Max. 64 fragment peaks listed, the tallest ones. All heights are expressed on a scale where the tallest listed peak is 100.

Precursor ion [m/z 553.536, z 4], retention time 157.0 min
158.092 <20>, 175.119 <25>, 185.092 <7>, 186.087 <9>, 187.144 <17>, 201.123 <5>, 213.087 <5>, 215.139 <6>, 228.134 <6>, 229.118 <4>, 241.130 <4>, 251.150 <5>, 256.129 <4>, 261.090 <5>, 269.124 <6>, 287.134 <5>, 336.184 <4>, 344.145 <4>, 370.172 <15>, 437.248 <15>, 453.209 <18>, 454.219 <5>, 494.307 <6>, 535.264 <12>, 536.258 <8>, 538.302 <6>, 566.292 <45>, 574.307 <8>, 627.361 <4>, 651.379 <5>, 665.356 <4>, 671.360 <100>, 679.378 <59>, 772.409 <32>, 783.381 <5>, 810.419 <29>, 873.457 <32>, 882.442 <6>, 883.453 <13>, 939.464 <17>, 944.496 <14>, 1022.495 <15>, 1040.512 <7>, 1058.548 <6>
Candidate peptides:
1. N[+0.9840]SLHLLMETLNATTPHYVR, 0.95
PTMs: deamidation on N1; Calculated monoisotopic mass: 2210.1154 Da; Cleavages seen: 14 of 18; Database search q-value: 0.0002; Source protein: Unconventional myosin-Va (Myo5a, Q99104); Residues: 641-659; Taxon: Mus musculus; Observed mass: 2210.115 Da
Matched peaks:
m/z 158.092: y1-NH3
m/z 175.119: y1
m/z 186.087: internal NA
m/z 187.144: internal TL-CO
m/z 201.123: internal SL
m/z 215.139: internal TL
m/z 228.134: internal LN
m/z 251.150: internal LH
m/z 261.090: internal ME
m/z 269.124: internal NAT-H2O
m/z 287.134: internal NAT
m/z 336.184: y5^2
m/z 437.248: y3
m/z 453.209: b4
m/z 538.302: a5
m/z 566.292: b5
m/z 574.307: y4
m/z 651.379: a6
m/z 671.360: y5
m/z 679.378: b6
m/z 772.409: y6
m/z 810.419: b7
m/z 873.457: y7
m/z 939.464: b8
m/z 944.496: y8
m/z 1022.495: b9-H2O
m/z 1040.512: b9
m/z 1058.548: y9

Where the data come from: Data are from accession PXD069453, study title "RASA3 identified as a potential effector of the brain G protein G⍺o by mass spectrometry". Sample origin: Mus musculus. Proteins were digested with trypsin. Instrument used: Q Exactive Plus.